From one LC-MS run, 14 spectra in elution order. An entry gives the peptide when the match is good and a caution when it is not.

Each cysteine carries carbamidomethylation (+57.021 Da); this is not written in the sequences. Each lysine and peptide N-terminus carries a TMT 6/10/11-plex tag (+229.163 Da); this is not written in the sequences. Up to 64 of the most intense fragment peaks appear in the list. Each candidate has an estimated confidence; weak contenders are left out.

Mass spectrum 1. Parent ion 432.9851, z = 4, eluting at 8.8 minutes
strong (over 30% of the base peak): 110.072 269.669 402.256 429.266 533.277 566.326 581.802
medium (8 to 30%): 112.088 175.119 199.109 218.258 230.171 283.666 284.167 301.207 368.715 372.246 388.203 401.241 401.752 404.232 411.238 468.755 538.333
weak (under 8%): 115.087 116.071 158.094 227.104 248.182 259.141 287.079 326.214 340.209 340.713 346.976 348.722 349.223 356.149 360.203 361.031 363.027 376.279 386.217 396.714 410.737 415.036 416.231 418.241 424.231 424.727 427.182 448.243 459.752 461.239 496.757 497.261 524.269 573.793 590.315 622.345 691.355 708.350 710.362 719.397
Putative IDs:
1) AAGHPEEAPPRPNR as its M+1 isotope: 0.99
Mods: only the fixed ones; Theoretical neutral mass: 1726.9066 Da; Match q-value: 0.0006
Interpreted peaks: 110.072 immonium H | 112.088 immonium R-NH3 | 158.094 y1-NH3 | 175.119 y1 | 199.109 internal-PE-CO | 227.104 internal-PE | 230.171 intact tag | 283.666 b4 2+ | 284.167 b4 2+ iso1 | 301.207 b1 | 360.203 y6-NH3 2+ | 368.715 y6 2+ | 372.246 b2 | 386.217 y3 | 388.203 y10 3+ | 396.714 b6 2+ | 404.232 y7 2+ | 427.182 internal-PEEA | 429.266 b3 | 448.243 b11 3+ | 459.752 y8-H2O 2+ | 461.239 b7 2+ | 468.755 y8 2+ | 496.757 b8 2+ | 497.261 b8 2+ iso1 | 524.269 y9-H2O 2+ | 533.277 y9 2+ | 538.333 a4 | 566.326 b4 | 581.802 y10 2+ | 622.345 y5-NH3 | 719.397 y6-NH3

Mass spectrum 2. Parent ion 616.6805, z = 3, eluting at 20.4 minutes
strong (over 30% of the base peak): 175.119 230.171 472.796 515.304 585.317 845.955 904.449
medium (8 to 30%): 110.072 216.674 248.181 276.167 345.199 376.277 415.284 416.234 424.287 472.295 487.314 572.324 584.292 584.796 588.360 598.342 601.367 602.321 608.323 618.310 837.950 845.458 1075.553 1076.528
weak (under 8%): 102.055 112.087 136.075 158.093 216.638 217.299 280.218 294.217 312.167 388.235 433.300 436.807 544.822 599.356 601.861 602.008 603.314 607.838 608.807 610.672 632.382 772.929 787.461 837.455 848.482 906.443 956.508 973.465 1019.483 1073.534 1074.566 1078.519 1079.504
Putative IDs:
1) KLEN(deam)GSITQNER: 0.99
Mods: deamidation on N4; Theoretical neutral mass: 1847.0154 Da; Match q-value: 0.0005
Interpreted peaks: 102.055 immonium E | 112.087 immonium R-NH3 | 158.093 y1-NH3 | 175.119 y1 | 230.171 intact tag | 294.217 b1 2+ | 415.284 b3 2+ | 472.796 b4 2+ | 544.822 b6 2+ | 601.367 b7 2+ | 610.672 precursor-H2O 3+ | 772.929 b10 2+ | 837.455 b11 2+ | 837.950 b11 2+ iso1 | 904.449 y8 | 1019.483 y9

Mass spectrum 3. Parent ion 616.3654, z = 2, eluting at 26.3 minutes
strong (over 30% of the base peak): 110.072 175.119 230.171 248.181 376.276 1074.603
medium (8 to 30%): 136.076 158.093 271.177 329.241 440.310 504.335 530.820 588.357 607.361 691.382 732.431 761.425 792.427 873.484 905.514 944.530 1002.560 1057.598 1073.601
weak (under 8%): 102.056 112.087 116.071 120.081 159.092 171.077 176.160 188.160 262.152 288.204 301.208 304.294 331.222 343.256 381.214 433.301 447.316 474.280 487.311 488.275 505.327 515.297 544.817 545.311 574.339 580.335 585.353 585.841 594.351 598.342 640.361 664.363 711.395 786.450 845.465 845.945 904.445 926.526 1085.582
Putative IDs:
1) PLTSSASAIR: 0.99
Mods: only the fixed ones; Theoretical neutral mass: 1230.7135 Da; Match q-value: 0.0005
Interpreted peaks: 112.087 immonium R-NH3 | 158.093 y1-NH3 | 175.119 y1 | 230.171 intact tag | 271.177 y2-NH3 | 288.204 y2 | 440.310 b2 | 607.361 precursor-H2O 2+ | 691.382 y7 | 786.450 b6 | 792.427 y8 | 873.484 b7 | 905.514 y9 | 926.526 b8-H2O | 944.530 b8 | 1057.598 b9

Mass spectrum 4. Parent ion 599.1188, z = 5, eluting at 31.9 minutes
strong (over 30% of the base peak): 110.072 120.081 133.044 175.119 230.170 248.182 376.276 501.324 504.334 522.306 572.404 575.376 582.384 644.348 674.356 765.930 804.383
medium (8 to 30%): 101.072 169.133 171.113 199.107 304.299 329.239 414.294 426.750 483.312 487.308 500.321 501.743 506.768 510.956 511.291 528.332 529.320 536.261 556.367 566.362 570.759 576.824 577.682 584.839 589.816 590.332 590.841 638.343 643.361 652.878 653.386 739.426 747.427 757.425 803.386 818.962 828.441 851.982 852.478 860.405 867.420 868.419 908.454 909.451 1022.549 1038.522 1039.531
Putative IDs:
1) AIN(deam)DCPTSSLATPEDKEQAQK: 0.98
Mods: deamidation on N3; Theoretical neutral mass: 2990.5475 Da; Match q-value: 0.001
Interpreted peaks: 101.072 immonium Q | 133.044 immonium C(cam) | 230.170 intact tag | 376.276 y1 | 414.294 b2 | 487.308 y2-NH3 | 501.324 a3 | 504.334 y2 | 510.956 y9 3+ | 511.291 y9 3+ iso1 | 529.320 b3 | 575.376 y3 | 644.348 b4 | 652.878 y7 2+ | 757.425 y9-NH3 2+ | 765.930 y9 2+ | 804.383 b5 | 851.982 y11 2+ | 852.478 y11 2+ iso1

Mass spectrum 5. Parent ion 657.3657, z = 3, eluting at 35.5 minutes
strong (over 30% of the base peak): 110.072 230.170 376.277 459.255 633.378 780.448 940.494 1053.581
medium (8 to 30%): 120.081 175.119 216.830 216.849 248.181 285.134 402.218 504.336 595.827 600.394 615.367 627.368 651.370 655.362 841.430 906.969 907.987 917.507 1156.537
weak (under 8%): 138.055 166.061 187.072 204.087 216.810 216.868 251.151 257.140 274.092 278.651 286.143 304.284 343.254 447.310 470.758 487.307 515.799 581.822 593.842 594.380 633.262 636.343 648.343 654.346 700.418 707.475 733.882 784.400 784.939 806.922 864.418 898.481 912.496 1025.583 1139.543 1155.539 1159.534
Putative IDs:
1) GDGPVQ(deam)GVIHFEQK: 0.99
Mods: deamidation on Q6; Theoretical neutral mass: 1969.0675 Da; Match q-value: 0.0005
Interpreted peaks: 110.072 immonium H | 120.081 immonium F | 187.072 internal-Q(deam)G | 230.170 intact tag | 251.151 internal-IH | 257.140 internal-HF-CO | 285.134 internal-HF | 286.143 internal-VQ(deam)G | 376.277 y1 | 402.218 b2 | 459.255 y5 2+ | 487.307 y2-NH3 | 504.336 y2 | 515.799 y6 2+ | 593.842 y8 2+ | 595.827 b10 2+ | 615.367 y3-H2O | 627.368 a5 | 633.378 y3 | 655.362 b5 | 733.882 b12 2+ | 780.448 y4 | 784.400 b6 | 784.939 y12 2+ | 841.430 b7 | 912.496 a8 | 917.507 y5 | 940.494 b8 | 1025.583 a9 | 1053.581 b9

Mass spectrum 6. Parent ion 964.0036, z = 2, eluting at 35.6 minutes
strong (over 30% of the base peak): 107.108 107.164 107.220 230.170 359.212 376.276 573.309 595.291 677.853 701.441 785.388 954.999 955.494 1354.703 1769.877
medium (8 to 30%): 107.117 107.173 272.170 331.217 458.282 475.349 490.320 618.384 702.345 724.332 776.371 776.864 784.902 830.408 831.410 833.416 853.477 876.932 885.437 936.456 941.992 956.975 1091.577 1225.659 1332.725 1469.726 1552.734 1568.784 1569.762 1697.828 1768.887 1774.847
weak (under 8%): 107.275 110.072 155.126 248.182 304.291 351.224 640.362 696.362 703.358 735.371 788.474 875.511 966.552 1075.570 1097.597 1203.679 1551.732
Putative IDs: not identified

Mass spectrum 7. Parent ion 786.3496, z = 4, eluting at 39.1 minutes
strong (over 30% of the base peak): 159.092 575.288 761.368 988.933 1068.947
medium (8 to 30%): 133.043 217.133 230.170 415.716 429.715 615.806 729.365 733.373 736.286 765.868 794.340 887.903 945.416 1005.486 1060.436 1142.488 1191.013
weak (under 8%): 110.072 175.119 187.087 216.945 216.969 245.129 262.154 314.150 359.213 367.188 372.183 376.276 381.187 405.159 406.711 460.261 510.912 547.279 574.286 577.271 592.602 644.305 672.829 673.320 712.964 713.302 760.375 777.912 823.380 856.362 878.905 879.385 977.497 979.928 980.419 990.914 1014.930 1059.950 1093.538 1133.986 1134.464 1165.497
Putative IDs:
1) ETDWPFCSDEDWNHKCPSGCR as its M+1 isotope: 0.99
Mods: only the fixed ones; Theoretical neutral mass: 3140.3581 Da; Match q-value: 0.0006
Interpreted peaks: 110.072 immonium H | 133.043 immonium C(cam) | 159.092 immonium W | 175.119 y1 | 217.133 internal-PF-CO | 230.170 intact tag | 245.129 internal-PF | 359.213 b1 | 405.159 internal-PFC | 460.261 b2 | 510.912 y10 3+ | 547.279 y7 2+ | 575.288 b3 | 615.806 y8 2+ | 672.829 y9 2+ | 712.964 y15 3+ | 713.302 y15 3+ iso1 | 733.373 a4 | 736.286 y6 | 761.368 b4 | 765.868 y10 2+ | 794.340 y17 3+ | 823.380 y11 2+ | 856.362 y18 3+ | 878.905 y12-H2O 2+ | 879.385 y12-NH3 2+ | 887.903 y12 2+ | 945.416 y13 2+ | 977.497 a6 | 979.928 y14-H2O 2+ | 980.419 y14-NH3 2+ | 988.933 y14 2+ | 1005.486 b6 | 1059.950 y15-H2O 2+ | 1060.436 y15-NH3 2+ | 1068.947 y15 2+ | 1093.538 y7 | 1142.488 y16 2+ | 1191.013 y17 2+

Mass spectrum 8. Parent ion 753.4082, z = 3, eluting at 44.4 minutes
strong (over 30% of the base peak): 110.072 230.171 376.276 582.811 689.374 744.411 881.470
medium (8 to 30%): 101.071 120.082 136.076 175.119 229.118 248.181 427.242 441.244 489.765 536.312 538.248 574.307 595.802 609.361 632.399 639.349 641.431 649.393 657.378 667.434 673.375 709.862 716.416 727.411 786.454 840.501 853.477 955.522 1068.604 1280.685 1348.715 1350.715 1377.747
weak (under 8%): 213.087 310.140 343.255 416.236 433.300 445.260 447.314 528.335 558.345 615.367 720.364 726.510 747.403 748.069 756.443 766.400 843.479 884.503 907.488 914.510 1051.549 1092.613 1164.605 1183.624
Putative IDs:
1) SQLGEHPPDLDLPENLVR: 0.99
Mods: only the fixed ones; Theoretical neutral mass: 2257.1906 Da; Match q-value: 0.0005; Specificity: one end was not made by the enzyme
Interpreted peaks: 101.071 immonium Q | 110.072 immonium H | 175.119 y1 | 213.087 internal-PD | 229.118 internal-DL | 230.171 intact tag | 310.140 internal-PPD | 441.244 b6 2+ | 445.260 b2 | 489.765 b7 2+ | 538.248 internal-PPDLD | 558.345 b3 | 595.802 b9 2+ | 615.367 b4 | 689.374 y12 2+ | 709.862 b11 2+ | 716.416 a5 | 727.411 y6 | 744.411 b5 | 747.403 precursor-H2O 3+ | 766.400 b12 2+ | 840.501 y7 | 853.477 a6 | 881.470 b6 | 907.488 y16 2+ | 955.522 y8 | 1068.604 y9 | 1183.624 y10 | 1280.685 y11 | 1377.747 y12

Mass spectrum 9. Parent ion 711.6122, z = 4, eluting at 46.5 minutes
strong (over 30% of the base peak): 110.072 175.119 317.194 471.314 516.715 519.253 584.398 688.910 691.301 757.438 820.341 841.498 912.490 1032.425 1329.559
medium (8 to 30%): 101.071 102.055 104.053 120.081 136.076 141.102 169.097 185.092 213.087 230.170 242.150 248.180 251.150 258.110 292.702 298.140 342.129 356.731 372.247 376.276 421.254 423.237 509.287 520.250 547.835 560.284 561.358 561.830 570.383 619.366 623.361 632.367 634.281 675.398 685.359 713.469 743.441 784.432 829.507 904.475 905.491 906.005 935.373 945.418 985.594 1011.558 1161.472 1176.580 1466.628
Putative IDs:
1) AAVLQELATHLHPAEPDEGDSDAAR as its M+1 isotope: 0.99
Mods: only the fixed ones; Theoretical neutral mass: 2841.4096 Da; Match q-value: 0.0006
Interpreted peaks: 101.071 immonium Q | 102.055 immonium E | 110.072 immonium H | 141.102 internal-PA-CO | 169.097 internal-PA | 175.119 y1 | 185.092 internal-PD-CO | 213.087 internal-PD | 230.170 intact tag | 242.150 internal-LQ | 251.150 internal-HL | 258.110 internal-QE | 298.140 internal-PAE | 317.194 y3 | 342.129 internal-EPD | 372.247 b2 | 423.237 internal-LATH | 471.314 b3 | 516.715 y10 2+ | 519.253 y5 | 584.398 b4 | 623.361 b10-H2O 2+ | 632.367 b10 2+ | 634.281 y6 | 688.910 b11 2+ | 691.301 y7 | 757.438 b12 2+ | 820.341 y8 | 841.498 b6 | 906.005 b15 2+ | 935.373 y9 | 1032.425 y10 | 1161.472 y11 | 1329.559 y13 | 1466.628 y14

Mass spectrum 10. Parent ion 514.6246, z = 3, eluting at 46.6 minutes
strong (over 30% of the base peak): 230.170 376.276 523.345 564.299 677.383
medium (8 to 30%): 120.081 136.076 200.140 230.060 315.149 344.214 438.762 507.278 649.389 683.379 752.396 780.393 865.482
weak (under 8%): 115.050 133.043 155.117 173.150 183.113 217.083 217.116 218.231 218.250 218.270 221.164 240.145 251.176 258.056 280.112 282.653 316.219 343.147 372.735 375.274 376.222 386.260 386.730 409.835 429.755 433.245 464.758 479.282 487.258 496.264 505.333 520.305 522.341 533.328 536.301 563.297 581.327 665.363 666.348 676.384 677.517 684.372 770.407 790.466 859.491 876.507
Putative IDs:
1) NYGLLS(-h2o)CFK: 0.85
2) anything else: 0.15
Mods: dehydration on S6; Theoretical neutral mass: 1540.8478 Da; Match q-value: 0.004
Interpreted peaks: 120.081 immonium F | 133.043 immonium C(cam) | 136.076 immonium Y | 155.117 internal-LS(-h2o)-CO | 183.113 internal-LS(-h2o) | 230.060 internal-S(-h2o)C | 230.170 intact tag | 316.219 a1 | 344.214 b1 | 376.276 y1 | 433.245 y5 2+ | 479.282 a2 | 505.333 y2-H2O | 507.278 b2 | 523.345 y2 | 536.301 a3 | 564.299 b3 | 649.389 a4 | 665.363 y3-H2O | 666.348 y3-NH3 | 677.383 b4 | 683.379 y3 | 752.396 y4 | 790.466 b5 | 859.491 b6 | 865.482 y5

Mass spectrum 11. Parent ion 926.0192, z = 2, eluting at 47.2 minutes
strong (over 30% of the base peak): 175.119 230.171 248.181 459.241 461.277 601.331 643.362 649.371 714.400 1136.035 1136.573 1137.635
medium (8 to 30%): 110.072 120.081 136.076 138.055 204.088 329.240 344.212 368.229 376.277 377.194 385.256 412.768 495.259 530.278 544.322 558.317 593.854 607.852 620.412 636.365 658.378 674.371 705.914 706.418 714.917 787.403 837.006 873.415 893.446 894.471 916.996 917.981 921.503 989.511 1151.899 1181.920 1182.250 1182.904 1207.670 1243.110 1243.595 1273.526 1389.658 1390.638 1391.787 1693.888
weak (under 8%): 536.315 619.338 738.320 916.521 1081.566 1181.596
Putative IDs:
1) NDALAPPLLDSEPLR as its M+1 isotope: 0.99
Mods: only the fixed ones; Theoretical neutral mass: 1849.0148 Da; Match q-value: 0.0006
Interpreted peaks: 175.119 y1 | 230.171 intact tag | 344.212 b1 | 368.229 y3-NH3 | 385.256 y3 | 459.241 b2 | 530.278 b3 | 601.331 y5 | 643.362 b4 | 714.400 b5 | 916.996 precursor-NH3 2+ | 1207.670 y11 | 1391.787 y13

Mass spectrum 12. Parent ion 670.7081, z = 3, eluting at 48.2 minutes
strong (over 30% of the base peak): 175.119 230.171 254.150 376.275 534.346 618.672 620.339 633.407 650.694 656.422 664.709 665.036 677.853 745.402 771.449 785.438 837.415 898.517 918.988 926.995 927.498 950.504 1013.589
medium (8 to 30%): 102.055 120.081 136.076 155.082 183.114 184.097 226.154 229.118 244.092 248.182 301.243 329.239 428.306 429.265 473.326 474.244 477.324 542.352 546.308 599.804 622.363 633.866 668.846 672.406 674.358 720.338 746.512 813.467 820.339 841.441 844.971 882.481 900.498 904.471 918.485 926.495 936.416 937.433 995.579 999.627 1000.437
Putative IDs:
1) VVLDDKDYFLFR plus a sodium ion in place of a proton (+21.982 Da), site not determined: 0.90
Interpreted peaks: 120.081 immonium F | 136.076 immonium Y | 175.119 y1 | 230.171 intact tag | 301.243 a1 | 329.239 b1 | 428.306 b2 | 620.339 y7 2+ | 656.422 b4 | 664.709 precursor-H2O 3+ | 665.036 precursor-NH3 3+ | 668.846 y8-H2O 2+ | 677.853 y8 2+ | 745.402 y5 | 771.449 b5 | 841.441 y11 2+ | 844.971 b10 2+

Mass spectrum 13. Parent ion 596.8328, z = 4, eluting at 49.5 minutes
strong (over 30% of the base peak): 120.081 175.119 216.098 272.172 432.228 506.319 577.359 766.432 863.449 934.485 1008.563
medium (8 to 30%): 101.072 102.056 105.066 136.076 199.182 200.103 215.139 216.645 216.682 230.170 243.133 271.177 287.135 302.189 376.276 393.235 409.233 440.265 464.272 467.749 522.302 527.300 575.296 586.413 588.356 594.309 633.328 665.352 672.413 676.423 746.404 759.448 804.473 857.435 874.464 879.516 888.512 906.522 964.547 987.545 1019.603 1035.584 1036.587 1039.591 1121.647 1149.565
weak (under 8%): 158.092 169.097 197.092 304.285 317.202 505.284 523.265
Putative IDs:
1) YLPYLELLSQAPTANAHPR as its M+1 isotope: 0.99
Mods: only the fixed ones; Theoretical neutral mass: 2382.2899 Da; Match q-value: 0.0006
Interpreted peaks: 101.072 immonium Q | 102.056 immonium E | 136.076 immonium Y | 158.092 y1-NH3 | 169.097 internal-AP | 175.119 y1 | 200.103 internal-QA | 215.139 internal-LE-CO | 216.098 internal-SQ | 230.170 intact tag | 243.133 internal-LE | 272.172 y2 | 287.135 internal-SQA | 393.235 b1 | 409.233 y3 | 432.228 y8 2+ | 467.749 y9 2+ | 506.319 b2 | 523.265 y10-NH3 2+ | 575.296 y11 2+ | 594.309 y5 | 665.352 y6 | 766.432 b4 | 863.449 y8 | 879.516 b5 | 934.485 y9 | 1008.563 b6 | 1121.647 b7 | 1149.565 y11

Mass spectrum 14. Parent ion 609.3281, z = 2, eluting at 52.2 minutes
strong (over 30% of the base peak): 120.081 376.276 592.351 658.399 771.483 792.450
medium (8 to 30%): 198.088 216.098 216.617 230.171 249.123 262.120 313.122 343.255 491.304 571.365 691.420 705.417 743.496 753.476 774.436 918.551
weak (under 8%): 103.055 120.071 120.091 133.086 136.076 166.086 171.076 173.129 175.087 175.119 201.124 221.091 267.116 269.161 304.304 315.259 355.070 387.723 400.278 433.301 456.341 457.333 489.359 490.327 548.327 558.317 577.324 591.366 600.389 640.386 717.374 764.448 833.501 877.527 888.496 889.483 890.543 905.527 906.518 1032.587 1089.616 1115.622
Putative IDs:
1) IFTNSLM(ox)F: 0.99
Mods: oxidation on M7; Theoretical neutral mass: 1216.6365 Da; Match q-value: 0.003; Specificity: one end was not made by the enzyme
Interpreted peaks: 120.081 immonium F | 166.086 y1 | 230.171 intact tag | 249.123 y2-CH4SO | 313.122 y2 | 315.259 a1 | 343.255 b1 | 490.327 b2 | 577.324 precursor-CH4SO 2+ | 591.366 b3 | 705.417 b4 | 764.448 a5 | 774.436 b5-H2O | 792.450 b5 | 888.496 b6-NH3 | 905.527 b6

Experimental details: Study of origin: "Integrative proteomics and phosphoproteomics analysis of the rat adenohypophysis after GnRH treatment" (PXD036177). The origin of the sample is Rattus norvegicus. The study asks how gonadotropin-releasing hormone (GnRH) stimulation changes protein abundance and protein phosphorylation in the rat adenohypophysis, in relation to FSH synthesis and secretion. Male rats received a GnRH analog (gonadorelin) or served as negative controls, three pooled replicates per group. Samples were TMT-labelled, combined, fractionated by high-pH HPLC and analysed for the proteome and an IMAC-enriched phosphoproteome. Sample conditions: material: adenohypophysis; multiplexed conditions: negative control and GnRH (gonadorelin) treated. enzyme=trypsin. These are HCD spectra acquired on Q Exactive HF.